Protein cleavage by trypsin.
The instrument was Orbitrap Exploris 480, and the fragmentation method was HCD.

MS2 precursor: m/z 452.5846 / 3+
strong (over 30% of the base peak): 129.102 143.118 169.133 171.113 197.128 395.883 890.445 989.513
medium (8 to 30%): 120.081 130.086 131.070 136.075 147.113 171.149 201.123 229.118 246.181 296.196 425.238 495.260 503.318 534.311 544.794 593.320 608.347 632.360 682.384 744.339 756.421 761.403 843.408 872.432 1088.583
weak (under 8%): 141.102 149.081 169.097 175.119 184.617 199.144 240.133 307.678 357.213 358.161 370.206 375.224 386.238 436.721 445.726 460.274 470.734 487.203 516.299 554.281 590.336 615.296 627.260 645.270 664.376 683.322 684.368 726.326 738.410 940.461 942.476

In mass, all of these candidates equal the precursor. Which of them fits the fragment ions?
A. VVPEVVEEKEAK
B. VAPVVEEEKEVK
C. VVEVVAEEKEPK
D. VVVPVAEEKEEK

VAPVVEEEKEVK, choice B.

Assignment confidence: 0.99
Annotated peaks: y1 147.113, y2 246.181, y3 375.224, y4 503.318, y5 632.360, y6 761.403, y7 890.445, y7++ 445.726, y8 989.513, y8++ 495.260, y9 1088.583, y9++ 544.794, y10++ 593.320, y10+++ 395.883, b2 171.113, y1-H2O 129.102, y1-NH3 130.086, y3-H2O 357.213, y5-H2O++ 307.678, y7-H2O 872.432, y7-H2O++ 436.721, a2 143.118, int. AP-CO 141.102, int. AP 169.097, int. PV-CO 169.133, int. VV-CO 171.149, int. PV 197.128, int. VV 199.144, int. VE-CO 201.123, int. VE 229.118, int. PVV 296.196, int. VEE 358.161, int. PVVE 425.238, int. VEEE 487.203, int. PVVEE 554.281, int. PVVEEE 683.322